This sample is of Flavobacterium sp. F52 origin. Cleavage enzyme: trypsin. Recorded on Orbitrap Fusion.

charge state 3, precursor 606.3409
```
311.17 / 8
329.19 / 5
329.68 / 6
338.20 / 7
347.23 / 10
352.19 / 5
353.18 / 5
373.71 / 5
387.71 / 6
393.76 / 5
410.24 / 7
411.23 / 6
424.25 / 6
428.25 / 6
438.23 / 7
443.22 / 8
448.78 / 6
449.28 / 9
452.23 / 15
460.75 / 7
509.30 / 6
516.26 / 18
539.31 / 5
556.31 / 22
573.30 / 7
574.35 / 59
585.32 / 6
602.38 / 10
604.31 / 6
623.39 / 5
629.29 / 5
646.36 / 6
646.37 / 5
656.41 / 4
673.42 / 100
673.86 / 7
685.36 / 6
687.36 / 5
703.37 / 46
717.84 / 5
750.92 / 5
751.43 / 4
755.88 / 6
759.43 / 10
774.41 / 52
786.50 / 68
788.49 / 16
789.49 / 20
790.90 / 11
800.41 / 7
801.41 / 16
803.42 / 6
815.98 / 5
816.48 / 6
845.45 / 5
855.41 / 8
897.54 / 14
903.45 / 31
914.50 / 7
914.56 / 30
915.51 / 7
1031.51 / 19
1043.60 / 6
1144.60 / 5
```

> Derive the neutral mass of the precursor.
Neutral mass: 1816.001 Da; formula: (m/z − 1.00728) × 3.

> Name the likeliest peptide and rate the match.
  ADLKQFAEQLVNLTVK (prob. 0.99)

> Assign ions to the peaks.
y3+ at 347.23, b6++ at 352.19, b7++ at 387.71, b4-H2O+ at 410.24, b4+ at 428.25, b8-H2O++ at 443.22, y8-H2O++ at 448.78, b8++ at 452.23, b9++ at 516.26, b5+ at 556.31, y5+ at 574.35, y6+ at 673.42, b6-H2O+ at 685.36, b6+ at 703.37, y13-NH3++ at 750.92, y13++ at 759.43, b7+ at 774.41, y7+ at 786.50, y14++ at 815.98, y14++ isotope at 816.48, y8-NH3+ at 897.54, b8+ at 903.45, y8+ at 914.56, b9+ at 1031.51, y9+ at 1043.60, b10+ at 1144.60